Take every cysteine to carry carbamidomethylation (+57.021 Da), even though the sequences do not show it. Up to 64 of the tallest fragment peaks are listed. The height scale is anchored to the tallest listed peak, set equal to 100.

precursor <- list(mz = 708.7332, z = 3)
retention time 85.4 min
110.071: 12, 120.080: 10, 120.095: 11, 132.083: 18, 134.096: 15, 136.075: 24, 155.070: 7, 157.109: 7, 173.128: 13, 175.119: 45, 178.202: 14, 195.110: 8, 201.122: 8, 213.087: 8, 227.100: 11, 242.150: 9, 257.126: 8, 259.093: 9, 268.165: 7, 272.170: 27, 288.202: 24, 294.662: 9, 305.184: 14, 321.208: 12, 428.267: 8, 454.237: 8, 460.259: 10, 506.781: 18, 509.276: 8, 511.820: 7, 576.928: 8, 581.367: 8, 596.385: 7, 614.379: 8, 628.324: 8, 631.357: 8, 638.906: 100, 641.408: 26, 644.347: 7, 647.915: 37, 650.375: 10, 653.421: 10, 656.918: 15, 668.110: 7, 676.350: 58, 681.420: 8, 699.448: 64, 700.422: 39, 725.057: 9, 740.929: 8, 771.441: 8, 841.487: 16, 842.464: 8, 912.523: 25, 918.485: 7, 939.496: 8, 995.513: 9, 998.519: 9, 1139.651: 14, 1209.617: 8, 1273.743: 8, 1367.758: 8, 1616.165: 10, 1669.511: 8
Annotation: y1 = 175.12, y5 = 641.41, y8 = 912.52, y7 = 841.49, y10 = 1139.65, y5²⁺ = 321.21, y18³⁺ = 650.38, y12 = 1367.76, y13²⁺ = 740.93, y1-H2O = 157.11, b6 = 644.35
ID: (me2)-M(ox)IAGQVLDINLAAEPK(me2)VNR [0.40]; else another sequence or form [0.60]
Observed mass: 2123.178 Da

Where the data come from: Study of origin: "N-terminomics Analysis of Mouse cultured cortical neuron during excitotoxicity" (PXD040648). The sample was taken from Mus musculus. Sample details: strain: C57BL/6; material: primary cortical neurons (embryonic, 7 days in vitro); medium: neurobasal medium with B27; extract: N-terminal peptide enrichment (TAILS); fraction: fraction 1. Digestion enzyme: trypsin. MS/MS on LTQ Orbitrap, fragmentation by HCD.